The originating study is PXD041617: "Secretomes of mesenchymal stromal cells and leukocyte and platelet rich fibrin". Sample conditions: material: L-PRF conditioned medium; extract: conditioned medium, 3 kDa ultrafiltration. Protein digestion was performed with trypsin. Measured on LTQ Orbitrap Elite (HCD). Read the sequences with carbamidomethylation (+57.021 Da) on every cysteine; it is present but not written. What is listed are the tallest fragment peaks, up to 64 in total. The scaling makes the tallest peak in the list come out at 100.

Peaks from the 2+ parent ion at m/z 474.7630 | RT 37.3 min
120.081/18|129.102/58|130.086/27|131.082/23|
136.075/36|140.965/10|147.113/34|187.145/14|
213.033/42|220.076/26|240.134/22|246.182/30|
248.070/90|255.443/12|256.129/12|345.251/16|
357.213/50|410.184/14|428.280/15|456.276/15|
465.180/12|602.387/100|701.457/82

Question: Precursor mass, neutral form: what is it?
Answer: Mass (neutral) 947.511 Da, computed as (m/z − 1.00728) × 2.

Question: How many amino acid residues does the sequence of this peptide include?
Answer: Peptide length = 9 residues.

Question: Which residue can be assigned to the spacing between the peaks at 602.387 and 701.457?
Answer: The match is valine (V): gap 99.070, residue mass 99.068.

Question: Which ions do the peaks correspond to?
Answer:
- 147.113: y1 +K
- 246.182: y2 +V
- 345.251: y3 +V
- 602.387: y6 +GSL
- 701.457: y7 +V
- 248.070: b2 +SC
- 129.102: y1-H2O
- 130.086: y1-NH3
- 220.076: a2
- 357.213: int VGSL

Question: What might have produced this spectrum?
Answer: SCVGSLVVK (99%)

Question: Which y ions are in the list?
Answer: y1, y2, y3, y6 and y7.

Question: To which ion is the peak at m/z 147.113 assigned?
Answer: The peak at m/z 147.113 belongs to y1, i.e. the last residue (K), charge 1+.

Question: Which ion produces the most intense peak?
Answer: m/z 602.387: y6, the last 6 residues (GSLVVK), charge 1+.

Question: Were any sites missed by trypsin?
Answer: None were missed.